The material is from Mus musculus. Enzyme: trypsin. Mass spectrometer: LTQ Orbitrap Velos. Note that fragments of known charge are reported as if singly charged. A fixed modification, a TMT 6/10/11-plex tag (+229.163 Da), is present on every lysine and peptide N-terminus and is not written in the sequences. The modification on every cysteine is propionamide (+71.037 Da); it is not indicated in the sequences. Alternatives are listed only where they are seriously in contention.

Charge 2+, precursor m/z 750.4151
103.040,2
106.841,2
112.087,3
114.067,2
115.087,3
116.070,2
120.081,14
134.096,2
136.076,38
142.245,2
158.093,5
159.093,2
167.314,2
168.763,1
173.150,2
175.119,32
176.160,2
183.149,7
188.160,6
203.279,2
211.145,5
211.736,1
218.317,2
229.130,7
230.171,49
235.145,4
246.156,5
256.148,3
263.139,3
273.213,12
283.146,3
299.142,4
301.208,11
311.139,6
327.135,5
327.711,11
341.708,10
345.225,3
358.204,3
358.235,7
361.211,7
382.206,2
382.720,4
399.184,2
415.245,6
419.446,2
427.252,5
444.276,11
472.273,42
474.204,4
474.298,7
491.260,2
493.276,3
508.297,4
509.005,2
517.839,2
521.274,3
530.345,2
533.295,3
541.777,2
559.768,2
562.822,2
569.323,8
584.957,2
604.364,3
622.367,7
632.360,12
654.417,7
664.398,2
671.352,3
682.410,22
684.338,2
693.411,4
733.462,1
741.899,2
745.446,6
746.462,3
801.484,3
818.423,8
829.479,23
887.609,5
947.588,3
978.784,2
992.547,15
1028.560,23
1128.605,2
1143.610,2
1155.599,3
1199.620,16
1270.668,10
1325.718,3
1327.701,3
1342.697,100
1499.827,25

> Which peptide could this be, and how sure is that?
AGNPIFYYVAR - 0.99

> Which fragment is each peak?
175.119 = y1; 246.156 = y2; 345.225 = y3; 671.352 = y5; 818.423 = y6; 1028.560 = y8; 1199.620 = y10; 301.208 = b1; 358.235 = b2; 472.273 = b3; 569.323 = b4; 682.410 = b5; 829.479 = b6; 992.547 = b7; 1155.599 = b8; 1325.718 = b10; 158.093 = y1-17; 229.130 = y2-17; 491.260 = y4-17; 664.398 = b5-18; 273.213 = a1; 444.276 = a3; 654.417 = a5; 801.484 = a6; 741.899 = precursor-17^2+; 1499.827 = precursor; 183.149 = int PI-28; 211.145 = int PI; 235.145 = int YV-28; 263.139 = int YV; 283.146 = int FY-28; 299.142 = int YY-28; 311.139 = int FY; 327.135 = int YY; 474.204 = int FYY; 521.274 = int PIFY; 684.338 = int PIFYY; 112.087 = R-17 immonium; 120.081 = F immonium; 136.076 = Y immonium; 230.171 = intact tag

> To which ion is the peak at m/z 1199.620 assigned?
mz=1199.620; ion=y10; description=the last 10 residues (GNPIFYYVAR), charge 1+

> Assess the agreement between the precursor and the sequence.
The computed m/z is 750.4140; the error is therefore +1.4 ppm.

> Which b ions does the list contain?
b1, b2, b3, b4, b5, b6, b7, b8 and b10.

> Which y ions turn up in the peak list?
y1, y2, y3, y5, y6, y8 and y10.